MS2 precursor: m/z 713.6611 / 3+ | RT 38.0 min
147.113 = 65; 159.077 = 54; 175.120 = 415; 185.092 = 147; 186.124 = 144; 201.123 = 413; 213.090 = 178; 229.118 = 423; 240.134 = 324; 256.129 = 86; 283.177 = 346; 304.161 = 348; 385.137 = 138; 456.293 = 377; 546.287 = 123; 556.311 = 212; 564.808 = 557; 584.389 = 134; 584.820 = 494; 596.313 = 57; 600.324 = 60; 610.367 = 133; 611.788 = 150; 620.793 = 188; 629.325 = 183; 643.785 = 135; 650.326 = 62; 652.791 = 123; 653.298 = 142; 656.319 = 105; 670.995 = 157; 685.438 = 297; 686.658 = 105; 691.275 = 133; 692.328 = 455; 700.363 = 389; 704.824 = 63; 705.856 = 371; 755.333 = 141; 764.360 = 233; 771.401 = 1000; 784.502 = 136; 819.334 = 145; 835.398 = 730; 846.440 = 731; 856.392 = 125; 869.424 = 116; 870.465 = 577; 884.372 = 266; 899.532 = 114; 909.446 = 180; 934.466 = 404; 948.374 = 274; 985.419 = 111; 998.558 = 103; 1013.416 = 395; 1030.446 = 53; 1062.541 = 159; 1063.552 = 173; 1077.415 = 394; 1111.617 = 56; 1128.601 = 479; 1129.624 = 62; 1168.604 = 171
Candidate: ERM[Oxidation]EEQEEKVAAM[Oxidation]LEER (0.99)
Mods: oxidation on M3 and oxidation on M13 | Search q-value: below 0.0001 | Species: Dreissena polymorpha | Measured neutral mass: 2137.961 Da
Ion assignments: y7-CH4SO (771.401); y7 (835.398); y8-CH4SO (870.465); parent-CH4SO+++ (692.328); y1 (175.120); y8 (934.466); b8-CH4SO (1013.416); b8 (1077.415); y6-CH4SO (700.363); y2 (304.161); b7 (948.374); b7-CH4SO (884.372); y6 (764.360); y5-CH4SO (629.325); b6 (819.334); b10++ isotope (653.298); b6-CH4SO (755.333); b10-H2O++ (643.785); b5 (691.275); y4 (546.287); b10++ (652.791); y9-CH4SO (998.558); y10++ (596.313)

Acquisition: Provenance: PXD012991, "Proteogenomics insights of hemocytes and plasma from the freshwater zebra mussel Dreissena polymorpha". Sample from Dreissena polymorpha. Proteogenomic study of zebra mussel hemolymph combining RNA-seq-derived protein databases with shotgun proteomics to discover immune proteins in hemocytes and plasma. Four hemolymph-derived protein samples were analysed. Digest: trypsin. Tandem mass spectra were obtained on Q Exactive.